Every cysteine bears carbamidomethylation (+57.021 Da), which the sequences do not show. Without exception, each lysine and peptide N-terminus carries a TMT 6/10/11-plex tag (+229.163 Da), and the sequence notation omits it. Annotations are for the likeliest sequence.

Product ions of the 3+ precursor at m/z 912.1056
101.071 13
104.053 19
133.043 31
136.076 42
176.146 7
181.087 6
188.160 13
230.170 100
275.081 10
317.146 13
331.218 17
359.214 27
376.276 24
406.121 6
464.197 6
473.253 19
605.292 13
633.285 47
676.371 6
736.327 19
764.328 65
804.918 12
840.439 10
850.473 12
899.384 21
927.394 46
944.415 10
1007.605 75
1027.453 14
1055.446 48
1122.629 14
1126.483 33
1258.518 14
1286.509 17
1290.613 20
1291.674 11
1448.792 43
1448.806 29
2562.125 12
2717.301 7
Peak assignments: 230.170 -> tag ion; 1007.605 -> y4; 764.328 -> b4; 1055.446 -> b6; 633.285 -> b3; 927.394 -> b5; 1448.792 -> y8; 136.076 -> immonium Y; 1126.483 -> b7; 133.043 -> immonium C(cam); 359.214 -> b1; 376.276 -> y1; 104.053 -> immonium M; 473.253 -> b2; 736.327 -> a4; 331.218 -> a1; 1286.509 -> b8; 1027.453 -> a6; 1122.629 -> y5; 1258.518 -> a8; 605.292 -> a3; 101.071 -> immonium Q; 804.918 -> y9^2+; 840.439 -> y10^2+; 275.081 -> int NC; 676.371 -> y7^2+; 406.121 -> int NCM
Putative peptide: ENCMYQACPTQDCNKK
Probability: 0.99
Close rivals: none
Mods: only the fixed ones | Chemical formula: C104[13C]12H187N28[15N]3O36S4 | Mass error: -0.1 ppm | Intensity explained: 82% | Cleavages seen: 12 of 15 | Source protein: Replication protein A 70 kDa DNA-binding subunit (RPA1, P27694)

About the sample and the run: Sample from Homo sapiens. Experimental condition: material: secretome (cell culture supernatant). Cleaved with trypsin. The data come from Q Exactive.